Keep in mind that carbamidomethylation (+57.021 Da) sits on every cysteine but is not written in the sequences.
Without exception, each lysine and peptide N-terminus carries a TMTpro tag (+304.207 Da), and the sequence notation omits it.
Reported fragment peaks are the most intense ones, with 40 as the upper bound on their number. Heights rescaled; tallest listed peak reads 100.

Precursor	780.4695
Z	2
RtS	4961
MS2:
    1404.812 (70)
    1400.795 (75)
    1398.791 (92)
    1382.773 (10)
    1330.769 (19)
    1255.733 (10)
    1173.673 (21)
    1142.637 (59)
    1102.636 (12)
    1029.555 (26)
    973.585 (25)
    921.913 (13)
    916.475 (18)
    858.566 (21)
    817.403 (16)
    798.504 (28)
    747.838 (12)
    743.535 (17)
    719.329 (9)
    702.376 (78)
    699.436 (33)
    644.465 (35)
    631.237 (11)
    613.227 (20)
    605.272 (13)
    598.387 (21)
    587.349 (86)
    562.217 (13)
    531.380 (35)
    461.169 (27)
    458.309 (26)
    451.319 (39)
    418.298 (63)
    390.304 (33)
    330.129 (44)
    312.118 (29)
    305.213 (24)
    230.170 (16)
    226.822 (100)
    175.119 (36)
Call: ILIVDDEALVR
Confidence: 99%
Modified residues: only the fixed ones | Precursor error: -0.7 ppm | Intensity explained: 51% | Cleavages seen: 9 of 10 | Protein match: Putative response regulator (Bd0621, Q6MQ62) | Measured neutral mass: 1558.924 Da
Peaks accounted for: 175.119 y1; 305.213 whole tag; 330.129 int(VDD); 390.304 a1; 418.298 b1; 458.309 y4; 531.380 b2; 587.349 y5; 644.465 b3; 702.376 y6; 743.535 b4; 817.403 y7; 858.566 b5; 916.475 y8; 973.585 b6; 1029.555 y9; 1102.636 b7; 1142.637 y10; 1173.673 b8

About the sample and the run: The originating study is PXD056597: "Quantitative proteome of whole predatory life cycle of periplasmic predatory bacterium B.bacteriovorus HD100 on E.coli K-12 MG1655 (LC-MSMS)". The specimen is from Bdellovibrio bacteriovorus HD100. Sample conditions: strain: HD100 and K-12 MG1655; material: cell pellet; genotype: wild type; medium: Ca/HEPES buffer. The digesting enzyme was trypsin. Tandem mass spectra were obtained on Orbitrap Fusion Lumos.